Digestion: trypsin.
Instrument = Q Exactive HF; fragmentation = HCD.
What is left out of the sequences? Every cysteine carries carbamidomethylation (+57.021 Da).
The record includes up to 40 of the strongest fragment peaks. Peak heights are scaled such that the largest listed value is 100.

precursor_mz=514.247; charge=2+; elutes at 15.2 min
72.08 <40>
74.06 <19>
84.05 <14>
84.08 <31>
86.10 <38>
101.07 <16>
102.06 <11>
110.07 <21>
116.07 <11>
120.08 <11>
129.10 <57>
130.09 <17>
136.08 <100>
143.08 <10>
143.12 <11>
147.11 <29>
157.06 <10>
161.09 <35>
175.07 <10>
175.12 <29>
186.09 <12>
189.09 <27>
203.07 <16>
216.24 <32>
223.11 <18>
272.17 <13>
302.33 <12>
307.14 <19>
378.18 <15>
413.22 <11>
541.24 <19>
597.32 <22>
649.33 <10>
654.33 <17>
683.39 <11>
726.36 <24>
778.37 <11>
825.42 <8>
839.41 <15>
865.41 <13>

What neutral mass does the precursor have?
Multiplying (m/z − 1.00728) by 2 gives a neutral mass of 1026.479 Da.

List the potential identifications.
TSGQIYACK - very high, 99%

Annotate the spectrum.
ion	m/z
a1	74.06
imm Q-17	84.05
imm K-17	84.08
imm L/I	86.10
imm Q	101.07
y1-18	129.10
y1-17	130.09
imm Y	136.08
y1	147.11
a2	161.09
int GQ	186.09
b2	189.09
y2	307.14
y3	378.18
y4	541.24
y5	654.33
y7	839.41